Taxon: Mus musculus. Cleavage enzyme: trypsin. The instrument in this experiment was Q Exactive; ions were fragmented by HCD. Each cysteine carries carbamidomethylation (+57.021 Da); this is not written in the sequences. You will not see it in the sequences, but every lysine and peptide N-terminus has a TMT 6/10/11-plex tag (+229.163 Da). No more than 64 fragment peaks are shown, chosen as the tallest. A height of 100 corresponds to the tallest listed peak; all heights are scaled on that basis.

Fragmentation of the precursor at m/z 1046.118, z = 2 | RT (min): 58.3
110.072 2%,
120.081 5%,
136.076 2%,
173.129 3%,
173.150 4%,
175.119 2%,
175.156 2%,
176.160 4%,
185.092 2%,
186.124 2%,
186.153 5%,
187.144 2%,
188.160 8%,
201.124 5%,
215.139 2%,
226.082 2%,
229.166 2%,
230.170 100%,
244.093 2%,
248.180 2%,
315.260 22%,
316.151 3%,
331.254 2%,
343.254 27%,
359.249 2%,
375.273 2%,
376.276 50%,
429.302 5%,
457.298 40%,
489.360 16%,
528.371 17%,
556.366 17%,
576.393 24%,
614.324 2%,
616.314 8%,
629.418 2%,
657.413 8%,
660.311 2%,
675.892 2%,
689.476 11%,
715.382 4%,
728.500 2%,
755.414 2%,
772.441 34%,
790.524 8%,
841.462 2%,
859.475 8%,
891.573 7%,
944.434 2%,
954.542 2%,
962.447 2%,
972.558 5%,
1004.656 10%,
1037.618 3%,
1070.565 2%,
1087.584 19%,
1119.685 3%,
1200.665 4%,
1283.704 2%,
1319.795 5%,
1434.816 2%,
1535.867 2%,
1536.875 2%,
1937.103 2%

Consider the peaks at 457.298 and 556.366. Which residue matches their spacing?
Peak-to-peak difference 99.068; matches valine (V), residue mass 99.068.

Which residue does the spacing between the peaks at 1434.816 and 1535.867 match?
For a gap of 101.051, the match is threonine (T), with residue mass 101.048.

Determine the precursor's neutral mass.
Evaluating 2 × (m/z − 1.00728) gives 2090.221 Da.

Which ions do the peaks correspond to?
376.28	y1
489.36	y2
576.39	y3
689.48	y4
790.52	y5
891.57	y6
1004.66	y7
1119.69	y8
1319.80	y10
1434.82	y11
1535.87	y12
343.25	b1
457.30	b2
556.37	b3
657.41	b4
772.44	b5
859.48	b6
972.56	b7
1087.58	b8
1200.67	b9
359.25	y1-NH3
755.41	b5-NH3
841.46	b6-H2O
954.54	b7-H2O
1070.57	b8-NH3
1283.70	b10-H2O
315.26	a1
429.30	a2
528.37	a3
629.42	a4
173.13	internal VT-CO
187.14	internal LT-CO
201.12	internal VT
215.14	internal LT
316.15	internal VTD
230.17	whole tag
1536.88	y12 M+1

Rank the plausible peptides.
INVTDSLDLTTLSIK (0.99)

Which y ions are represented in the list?
y1, y2, y3, y4, y5, y6, y7, y8, y10, y11 and y12.